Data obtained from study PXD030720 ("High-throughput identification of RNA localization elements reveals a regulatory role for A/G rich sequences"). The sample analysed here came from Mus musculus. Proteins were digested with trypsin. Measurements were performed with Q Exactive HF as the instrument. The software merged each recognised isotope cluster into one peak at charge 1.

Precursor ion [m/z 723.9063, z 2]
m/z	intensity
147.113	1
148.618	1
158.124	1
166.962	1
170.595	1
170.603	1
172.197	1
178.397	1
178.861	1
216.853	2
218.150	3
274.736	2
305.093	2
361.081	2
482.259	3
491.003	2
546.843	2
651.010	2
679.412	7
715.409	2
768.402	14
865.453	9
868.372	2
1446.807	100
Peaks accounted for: y1 at 147.113, y2 at 218.150, y7 at 679.412, b8 at 768.402, b9 at 865.453, precursor at 1446.807
Candidates, best first: {"VGRPTGAEPPPAVAK": "probable"}
Modified residues: none | Elemental formula: C64H107N19O19 | Error: -0.7 ppm | Explained intensity: 83% | Bond coverage: 4 of 14 | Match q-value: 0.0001 | Protein: Microtubule cross-linking factor 1 (Mtcl1, Q3UHU5) | Residues: 141-155 | Protein's organism: Mus musculus